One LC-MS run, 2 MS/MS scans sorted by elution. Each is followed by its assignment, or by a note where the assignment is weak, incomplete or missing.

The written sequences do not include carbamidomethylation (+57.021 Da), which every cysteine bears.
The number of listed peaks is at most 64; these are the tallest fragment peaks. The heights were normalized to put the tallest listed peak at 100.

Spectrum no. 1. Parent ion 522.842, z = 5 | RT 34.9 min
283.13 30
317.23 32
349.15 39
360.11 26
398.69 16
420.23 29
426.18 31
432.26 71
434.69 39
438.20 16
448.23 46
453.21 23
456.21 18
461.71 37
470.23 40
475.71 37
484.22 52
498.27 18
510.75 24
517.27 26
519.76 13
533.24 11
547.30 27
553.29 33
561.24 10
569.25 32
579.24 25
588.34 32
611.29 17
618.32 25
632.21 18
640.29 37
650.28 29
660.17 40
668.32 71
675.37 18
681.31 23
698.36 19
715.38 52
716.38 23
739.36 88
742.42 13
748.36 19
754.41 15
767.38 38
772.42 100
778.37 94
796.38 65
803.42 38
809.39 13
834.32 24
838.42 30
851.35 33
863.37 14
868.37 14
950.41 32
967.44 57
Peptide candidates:
- NNAGYPHNVVFDEDEIPSGVDVAK with an aluminium ion in place of three protons (+23.958 Da) (unlocalised) - uncertain, 40%
Fragment matches:
- int DED, 360.11
- y8 2+, 398.69
- b8-NH3 2+, 426.18
- b8 2+, 434.69
- y4-H2O, 438.20
- int PHNV, 448.23
- y4, 456.21
- b9-NH3 2+, 475.71
- b9 2+, 484.22
- y10-H2O 2+, 510.75
- y10 2+, 519.76
- int PHNVV, 547.30
- int PSGVD(+23.96)V, 579.24
- y7-H2O, 681.31
- y8-H2O, 778.37
- y8, 796.38
- b15 2+, 851.35
- b8, 868.37
- b9-NH3, 950.41
- b9, 967.44

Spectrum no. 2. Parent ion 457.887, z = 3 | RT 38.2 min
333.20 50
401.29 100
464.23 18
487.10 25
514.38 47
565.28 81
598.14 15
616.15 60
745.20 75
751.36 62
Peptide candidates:
- DM(+15.99)AEEELIILR plus an aluminium ion in place of three protons (+23.958 Da), site not determined - probable, 90%
Fragment matches:
- y3, 401.29
- y4, 514.38
- b5-H2O, 598.14
- b5, 616.15
- b6, 745.20

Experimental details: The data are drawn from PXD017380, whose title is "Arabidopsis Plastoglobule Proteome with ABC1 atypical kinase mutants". Source organism: Arabidopsis thaliana. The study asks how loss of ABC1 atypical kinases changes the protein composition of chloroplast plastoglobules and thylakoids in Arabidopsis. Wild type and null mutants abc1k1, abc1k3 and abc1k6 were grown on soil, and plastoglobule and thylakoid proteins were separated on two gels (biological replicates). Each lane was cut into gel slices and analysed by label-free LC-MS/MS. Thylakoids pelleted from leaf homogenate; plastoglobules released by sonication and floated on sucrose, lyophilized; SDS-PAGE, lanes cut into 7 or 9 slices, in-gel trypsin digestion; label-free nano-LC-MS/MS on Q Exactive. Sample conditions: strain: Col-0; time: 2.5 weeks growth; medium: soil, 16 hour photoperiod. The protease here was trypsin. Mass spectrometer: Q Exactive.